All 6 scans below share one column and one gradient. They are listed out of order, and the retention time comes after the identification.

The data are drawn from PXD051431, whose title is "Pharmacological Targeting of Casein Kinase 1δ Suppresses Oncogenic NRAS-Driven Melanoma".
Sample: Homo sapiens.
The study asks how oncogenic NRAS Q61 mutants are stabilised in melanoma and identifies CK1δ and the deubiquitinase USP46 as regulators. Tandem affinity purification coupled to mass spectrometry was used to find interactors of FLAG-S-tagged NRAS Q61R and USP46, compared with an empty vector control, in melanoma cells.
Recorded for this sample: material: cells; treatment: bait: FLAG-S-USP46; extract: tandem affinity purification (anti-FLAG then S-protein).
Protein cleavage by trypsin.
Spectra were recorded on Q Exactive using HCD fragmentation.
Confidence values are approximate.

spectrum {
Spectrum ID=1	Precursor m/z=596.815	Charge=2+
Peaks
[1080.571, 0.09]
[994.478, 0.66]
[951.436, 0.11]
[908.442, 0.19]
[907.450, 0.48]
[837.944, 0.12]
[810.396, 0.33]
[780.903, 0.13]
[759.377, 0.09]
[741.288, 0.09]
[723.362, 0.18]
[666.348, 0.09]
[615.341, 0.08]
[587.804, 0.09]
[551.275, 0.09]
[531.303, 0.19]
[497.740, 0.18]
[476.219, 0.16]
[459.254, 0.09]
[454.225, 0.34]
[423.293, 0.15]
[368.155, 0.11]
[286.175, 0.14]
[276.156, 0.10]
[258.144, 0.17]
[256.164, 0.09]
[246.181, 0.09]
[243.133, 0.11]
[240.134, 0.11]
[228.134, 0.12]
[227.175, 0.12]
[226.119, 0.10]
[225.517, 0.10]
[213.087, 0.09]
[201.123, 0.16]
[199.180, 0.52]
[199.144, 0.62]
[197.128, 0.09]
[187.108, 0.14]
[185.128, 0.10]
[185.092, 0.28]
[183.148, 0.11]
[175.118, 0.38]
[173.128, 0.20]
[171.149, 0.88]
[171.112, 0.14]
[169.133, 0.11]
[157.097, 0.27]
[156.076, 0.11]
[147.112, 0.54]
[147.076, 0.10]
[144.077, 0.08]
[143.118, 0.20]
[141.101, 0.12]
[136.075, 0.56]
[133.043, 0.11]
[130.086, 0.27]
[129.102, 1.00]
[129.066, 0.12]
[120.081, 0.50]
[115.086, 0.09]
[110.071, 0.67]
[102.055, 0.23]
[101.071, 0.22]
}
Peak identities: 147.11 y1, 246.18 y2, 723.36 y6, 810.40 y7, 907.45 y8, 454.23 y8^2, 994.48 y9, 497.74 y9^2, 199.14 b2, 286.18 b3, 129.10 y1-H2O, 130.09 y1-NH3, 171.15 a2, 587.80 parent-H2O^2, 102.06 imm(E), 120.08 imm(F)
Potential peptides:
1. VVSPSSFENVK (very strong, 99%)
RT: 47.6 min

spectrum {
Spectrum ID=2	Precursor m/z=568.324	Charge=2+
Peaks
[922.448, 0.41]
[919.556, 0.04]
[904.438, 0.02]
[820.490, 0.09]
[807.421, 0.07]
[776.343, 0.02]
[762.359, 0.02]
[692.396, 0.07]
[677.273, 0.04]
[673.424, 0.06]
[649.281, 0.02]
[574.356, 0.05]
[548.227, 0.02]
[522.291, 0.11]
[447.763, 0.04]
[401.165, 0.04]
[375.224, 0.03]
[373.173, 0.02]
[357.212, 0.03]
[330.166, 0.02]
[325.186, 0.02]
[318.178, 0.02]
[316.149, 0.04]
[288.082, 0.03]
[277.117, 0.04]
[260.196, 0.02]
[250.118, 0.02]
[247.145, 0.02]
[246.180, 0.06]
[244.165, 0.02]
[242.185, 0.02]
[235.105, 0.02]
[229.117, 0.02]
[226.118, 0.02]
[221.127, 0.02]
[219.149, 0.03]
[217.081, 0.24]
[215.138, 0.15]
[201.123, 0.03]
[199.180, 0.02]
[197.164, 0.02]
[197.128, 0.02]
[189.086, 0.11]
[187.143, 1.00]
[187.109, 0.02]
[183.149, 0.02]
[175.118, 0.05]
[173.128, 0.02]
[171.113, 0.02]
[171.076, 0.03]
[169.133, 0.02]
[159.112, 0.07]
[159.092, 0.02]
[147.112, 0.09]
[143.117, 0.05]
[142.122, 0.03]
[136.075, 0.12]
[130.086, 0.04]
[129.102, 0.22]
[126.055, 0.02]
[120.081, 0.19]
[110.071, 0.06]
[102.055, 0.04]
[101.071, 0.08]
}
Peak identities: 147.11 y1, 260.20 y2, 574.36 y5, 673.42 y6, 820.49 y7, 919.56 y8, 217.08 b2, 316.15 b3, 129.10 y1-H2O, 130.09 y1-NH3, 242.19 y2-H2O, 189.09 a2, 102.06 imm(E), 120.08 imm(F)
Potential peptides:
1. SEVFVSNILK (very strong, 99%)
RT: 62.9 min

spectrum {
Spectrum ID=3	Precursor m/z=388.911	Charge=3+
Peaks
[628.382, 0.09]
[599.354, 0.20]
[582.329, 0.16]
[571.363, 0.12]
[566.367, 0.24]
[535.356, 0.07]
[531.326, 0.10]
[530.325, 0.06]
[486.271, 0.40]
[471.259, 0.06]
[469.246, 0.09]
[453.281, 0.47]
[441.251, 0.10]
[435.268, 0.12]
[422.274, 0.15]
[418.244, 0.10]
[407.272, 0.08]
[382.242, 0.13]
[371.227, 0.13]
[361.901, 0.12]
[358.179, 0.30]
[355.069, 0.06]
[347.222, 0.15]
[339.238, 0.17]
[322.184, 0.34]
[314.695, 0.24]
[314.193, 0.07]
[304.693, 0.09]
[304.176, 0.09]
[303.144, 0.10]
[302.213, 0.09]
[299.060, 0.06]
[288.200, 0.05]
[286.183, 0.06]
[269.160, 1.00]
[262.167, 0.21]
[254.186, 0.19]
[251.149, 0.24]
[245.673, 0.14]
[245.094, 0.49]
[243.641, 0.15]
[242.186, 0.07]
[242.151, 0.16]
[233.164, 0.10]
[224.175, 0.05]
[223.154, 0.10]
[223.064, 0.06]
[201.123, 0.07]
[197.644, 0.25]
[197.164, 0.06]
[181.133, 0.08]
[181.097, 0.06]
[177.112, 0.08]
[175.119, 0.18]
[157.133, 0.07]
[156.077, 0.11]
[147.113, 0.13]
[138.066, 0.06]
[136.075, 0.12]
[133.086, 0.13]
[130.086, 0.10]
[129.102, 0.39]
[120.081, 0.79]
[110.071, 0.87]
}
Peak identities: 269.16 y2, 382.24 y3, 453.28 y4, 566.37 y5, 242.19 b2, 339.24 b3, 486.27 b4, 243.64 b4^2, 599.35 b5, 251.15 y2-H2O, 435.27 y4-H2O, 224.18 b2-H2O, 422.27 b4-CH4SO, 469.25 b4-NH3, 535.36 b5-CH4SO, 582.33 b5-NH3, 571.36 a5, 322.18 int(ALH), 358.18 int(LPM[Oxidation]), 471.26 int(LPM[Oxidation]I), 110.07 imm(H)
Potential peptides:
1. KLPM[Oxidation]ILALHL (very strong, 99%)
RT: 72.1 min

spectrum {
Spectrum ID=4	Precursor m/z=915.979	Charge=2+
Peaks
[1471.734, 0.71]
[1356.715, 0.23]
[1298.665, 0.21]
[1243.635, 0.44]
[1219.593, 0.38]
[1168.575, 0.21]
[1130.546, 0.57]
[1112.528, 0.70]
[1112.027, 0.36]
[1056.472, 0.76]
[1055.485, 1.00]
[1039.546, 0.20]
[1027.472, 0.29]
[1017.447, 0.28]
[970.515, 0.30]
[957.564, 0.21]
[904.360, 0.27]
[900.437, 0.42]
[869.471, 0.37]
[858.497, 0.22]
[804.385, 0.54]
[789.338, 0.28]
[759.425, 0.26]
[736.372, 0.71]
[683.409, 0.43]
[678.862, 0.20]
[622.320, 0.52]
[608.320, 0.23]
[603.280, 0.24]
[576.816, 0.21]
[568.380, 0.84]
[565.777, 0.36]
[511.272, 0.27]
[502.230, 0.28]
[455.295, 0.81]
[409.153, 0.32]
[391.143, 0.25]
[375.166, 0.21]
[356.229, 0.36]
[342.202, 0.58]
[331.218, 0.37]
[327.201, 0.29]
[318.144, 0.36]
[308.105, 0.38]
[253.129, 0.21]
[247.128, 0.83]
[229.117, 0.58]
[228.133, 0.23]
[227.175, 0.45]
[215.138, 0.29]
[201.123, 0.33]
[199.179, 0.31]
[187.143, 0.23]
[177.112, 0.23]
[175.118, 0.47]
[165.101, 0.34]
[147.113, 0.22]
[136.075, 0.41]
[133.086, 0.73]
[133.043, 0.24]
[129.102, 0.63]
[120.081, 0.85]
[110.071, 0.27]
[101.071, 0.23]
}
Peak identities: 247.13 y2, 356.23 b3, 455.30 b4, 568.38 b5, 683.41 b6, 869.47 b8, 970.52 b9, 1130.55 b10, 565.78 b10^2, 1243.64 b11, 622.32 b11^2, 1356.72 b12, 678.86 b12^2, 1471.73 b13, 736.37 b13^2, 229.12 y2-H2O, 342.20 y3-H2O, 1112.53 b10-H2O, 327.20 int(QVV), 375.17 int(TC[Carbamidomethyl]L), 502.23 int(C[Carbamidomethyl]LLD), 101.07 imm(Q), 133.04 imm(C(cam))
Potential peptides:
1. KQVVIDGETC[Carbamidomethyl]LLDILD (very strong, 99%)
RT: 79.8 min

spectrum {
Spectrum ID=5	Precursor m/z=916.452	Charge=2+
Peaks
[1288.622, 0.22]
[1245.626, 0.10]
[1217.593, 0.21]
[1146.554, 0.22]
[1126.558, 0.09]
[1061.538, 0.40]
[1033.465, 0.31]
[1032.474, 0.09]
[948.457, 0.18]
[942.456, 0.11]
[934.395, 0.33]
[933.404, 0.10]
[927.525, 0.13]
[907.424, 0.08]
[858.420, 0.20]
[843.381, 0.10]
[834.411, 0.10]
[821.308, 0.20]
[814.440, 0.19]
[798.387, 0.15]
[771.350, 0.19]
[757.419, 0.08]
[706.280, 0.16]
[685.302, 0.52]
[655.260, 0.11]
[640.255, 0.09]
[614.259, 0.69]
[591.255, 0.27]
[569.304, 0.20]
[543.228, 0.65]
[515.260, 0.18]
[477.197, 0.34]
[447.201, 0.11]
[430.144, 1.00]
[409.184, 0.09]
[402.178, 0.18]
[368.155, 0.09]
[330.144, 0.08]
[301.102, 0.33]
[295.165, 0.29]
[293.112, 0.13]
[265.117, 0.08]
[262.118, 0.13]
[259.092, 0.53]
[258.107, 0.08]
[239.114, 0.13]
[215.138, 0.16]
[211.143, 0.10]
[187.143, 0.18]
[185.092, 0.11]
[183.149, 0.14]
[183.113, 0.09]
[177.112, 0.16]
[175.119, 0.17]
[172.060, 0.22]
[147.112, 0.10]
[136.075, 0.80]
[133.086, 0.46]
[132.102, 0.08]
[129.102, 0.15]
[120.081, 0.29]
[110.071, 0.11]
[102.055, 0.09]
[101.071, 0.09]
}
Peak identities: 132.10 y1, 295.17 y2, 771.35 y6, 239.11 b2, 402.18 b3, 515.26 b4, 834.41 b7, 948.46 b8, 1061.54 b9, 1245.63 b11, 102.06 imm(E), 110.07 imm(H), 136.08 imm(Y)
Potential peptides:
1. THYIVGYNLPSYEYL (very strong, 99%)
RT: 76.8 min

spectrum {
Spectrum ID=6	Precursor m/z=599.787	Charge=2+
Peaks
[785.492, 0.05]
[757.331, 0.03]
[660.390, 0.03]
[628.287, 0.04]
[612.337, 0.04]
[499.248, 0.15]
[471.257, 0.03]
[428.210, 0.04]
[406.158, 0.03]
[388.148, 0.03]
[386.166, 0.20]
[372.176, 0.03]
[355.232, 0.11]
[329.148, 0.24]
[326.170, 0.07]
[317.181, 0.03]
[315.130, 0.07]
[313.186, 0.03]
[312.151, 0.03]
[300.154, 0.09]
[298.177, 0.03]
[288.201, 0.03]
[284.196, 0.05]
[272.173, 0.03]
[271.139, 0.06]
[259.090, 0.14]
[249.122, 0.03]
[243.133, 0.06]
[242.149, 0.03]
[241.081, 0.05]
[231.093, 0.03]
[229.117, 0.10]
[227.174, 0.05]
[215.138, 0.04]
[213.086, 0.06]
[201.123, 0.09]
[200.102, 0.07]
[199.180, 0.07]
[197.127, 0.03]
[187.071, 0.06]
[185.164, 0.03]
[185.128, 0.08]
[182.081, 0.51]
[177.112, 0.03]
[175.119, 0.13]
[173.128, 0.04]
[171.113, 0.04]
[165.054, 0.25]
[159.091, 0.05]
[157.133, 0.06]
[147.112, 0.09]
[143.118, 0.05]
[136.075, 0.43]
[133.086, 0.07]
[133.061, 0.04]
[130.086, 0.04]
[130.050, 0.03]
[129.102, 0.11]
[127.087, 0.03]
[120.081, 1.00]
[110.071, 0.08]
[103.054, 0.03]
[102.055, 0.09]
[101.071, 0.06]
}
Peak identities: 182.08 y1, 329.15 y2, 229.12 b2, 300.15 b3, 428.21 b4, 499.25 b5, 612.34 b6, 201.12 a2, 471.26 a5, 157.13 int(AI-CO), 185.13 int(AI), 187.07 int(DA), 200.10 int(AQ), 215.14 int(IE-CO), 241.08 int(EE-H2O), 243.13 int(IE), 259.09 int(EE), 271.14 int(AQA), 313.19 int(QAI), 315.13 int(DAQ), 372.18 int(IEE), 386.17 int(DAQA), 388.15 int(EEF-H2O), 406.16 int(EEF), 101.07 imm(Q), 102.06 imm(E), 120.08 imm(F), 136.08 imm(Y)
Potential peptides:
1. IDAQAIEEFY (very strong, 99%)
RT: 78.1 min